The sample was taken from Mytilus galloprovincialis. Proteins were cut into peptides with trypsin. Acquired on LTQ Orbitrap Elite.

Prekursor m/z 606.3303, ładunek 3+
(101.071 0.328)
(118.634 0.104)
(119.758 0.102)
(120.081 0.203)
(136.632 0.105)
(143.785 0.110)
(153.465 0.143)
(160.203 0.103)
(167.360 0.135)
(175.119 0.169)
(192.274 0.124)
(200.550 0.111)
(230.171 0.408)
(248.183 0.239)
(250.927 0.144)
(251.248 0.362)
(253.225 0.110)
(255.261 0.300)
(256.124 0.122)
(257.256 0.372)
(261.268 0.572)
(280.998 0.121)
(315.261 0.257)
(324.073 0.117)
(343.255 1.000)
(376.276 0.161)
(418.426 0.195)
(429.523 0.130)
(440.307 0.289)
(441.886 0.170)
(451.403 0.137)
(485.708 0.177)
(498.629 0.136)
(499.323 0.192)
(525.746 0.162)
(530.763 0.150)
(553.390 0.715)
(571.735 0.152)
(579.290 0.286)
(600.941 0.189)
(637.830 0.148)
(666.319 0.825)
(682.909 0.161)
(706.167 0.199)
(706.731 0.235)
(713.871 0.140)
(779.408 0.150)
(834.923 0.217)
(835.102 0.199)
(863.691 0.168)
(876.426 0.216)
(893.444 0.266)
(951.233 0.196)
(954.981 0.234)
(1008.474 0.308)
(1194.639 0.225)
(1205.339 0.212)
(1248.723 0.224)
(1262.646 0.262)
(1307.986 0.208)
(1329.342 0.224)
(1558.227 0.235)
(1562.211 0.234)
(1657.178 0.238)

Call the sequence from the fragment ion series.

The precursor is at m/z 606.3303, its charge is 3+, and its neutral mass is 1815.969 Da.

We read the y series from the C-terminus, starting from water plus a proton (19.018):
y1 175.119: +156.101 = R
y? 579.290: +404.171 = residues not identified by this step
y? 666.319: +87.029 = S
y? 779.408: +113.089 = L/I
y? 893.444: +114.036 = N
y? 1008.474: +115.030 = D
Gap from the last y ion to MH+: 808.50 = residues not identified by this step

b ladder (N-terminus first), start = proton (1.007):
b1 343.255: +342.248 = L/I with the terminal +229.16
b2 440.307: +97.052 = P
b3 553.390: +113.083 = L/I

Across the two ladders, b 553.390 to the complement of y 1008.474: 256.12 = perhaps Q + Q

Reading, N- to C-terminus: (tmt)-LPL<gap 256.12>DNLS<gap 404.171>R (unresolved stretches are given as masses). L = Leu or Ile.

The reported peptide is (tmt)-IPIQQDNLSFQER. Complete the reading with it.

QQ weighs 256.117, for the gap of 256.12.
FQE weighs 404.170, for the gap of 404.171.
Peptide mass: 1815.968 Da (calculated).

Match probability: 0.99
Marked peaks:
  101.071 immonium Q
  120.081 immonium F
  175.119 y1
  230.171 tag ion
  315.261 a1
  343.255 b1
  440.307 b2
  553.390 b3
  579.290 y4
  666.319 y5
  779.408 y6
  876.426 y7-NH3
  893.444 y7
  1008.474 y8